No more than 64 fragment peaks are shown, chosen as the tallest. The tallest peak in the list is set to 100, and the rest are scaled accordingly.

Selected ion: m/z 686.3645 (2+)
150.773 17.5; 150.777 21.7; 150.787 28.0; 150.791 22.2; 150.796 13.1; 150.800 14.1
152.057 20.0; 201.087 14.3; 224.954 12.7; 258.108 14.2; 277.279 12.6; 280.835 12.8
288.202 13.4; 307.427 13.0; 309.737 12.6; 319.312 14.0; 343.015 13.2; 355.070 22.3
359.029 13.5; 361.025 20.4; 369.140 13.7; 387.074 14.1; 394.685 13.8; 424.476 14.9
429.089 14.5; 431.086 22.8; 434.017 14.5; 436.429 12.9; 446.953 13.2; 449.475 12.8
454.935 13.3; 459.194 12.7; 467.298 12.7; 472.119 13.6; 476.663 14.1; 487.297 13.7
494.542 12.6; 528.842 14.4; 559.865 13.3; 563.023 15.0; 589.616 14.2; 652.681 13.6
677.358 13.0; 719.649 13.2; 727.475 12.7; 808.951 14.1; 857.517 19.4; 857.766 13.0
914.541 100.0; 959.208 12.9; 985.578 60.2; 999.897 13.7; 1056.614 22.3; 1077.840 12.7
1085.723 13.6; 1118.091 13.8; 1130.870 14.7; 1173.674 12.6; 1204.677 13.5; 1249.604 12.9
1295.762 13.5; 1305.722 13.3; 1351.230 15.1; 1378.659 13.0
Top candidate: EGEAAGGLSLQALR (confidence 0.90)
Modifications: none
Chemical formula: C57H98N18O21
Calculated mass: 1370.7154 Da
Error: -0.7 ppm
Protein match: TIP41-like protein (CHLRE_17g734150v5, A0A2K3CR83)
Observed mass: 1370.714 Da
Order not shown by the fragments: E1-E3, G7-L10, Q11-A12, L13-R14
Labelled peaks: y2 (288.202), y4 (487.297), y8 (857.517), y9 (914.541), y10 (985.578), y11 (1056.614), b4-H2O (369.140), prec-H2O^2 (677.358), internal GEA (258.108)

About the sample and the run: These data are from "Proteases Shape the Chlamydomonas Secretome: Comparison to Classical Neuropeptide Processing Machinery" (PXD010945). The material is from Chlamydomonas reinhardtii. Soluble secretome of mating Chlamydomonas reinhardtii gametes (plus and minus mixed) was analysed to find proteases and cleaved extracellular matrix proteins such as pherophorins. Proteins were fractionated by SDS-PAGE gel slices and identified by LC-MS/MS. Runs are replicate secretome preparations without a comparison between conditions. Conditions of this sample: material: soluble secretome of mating gametes; extract: SDS-PAGE gel slice, tryptic digest. The peptides come from proteins digested with trypsin. Run on Orbitrap Fusion.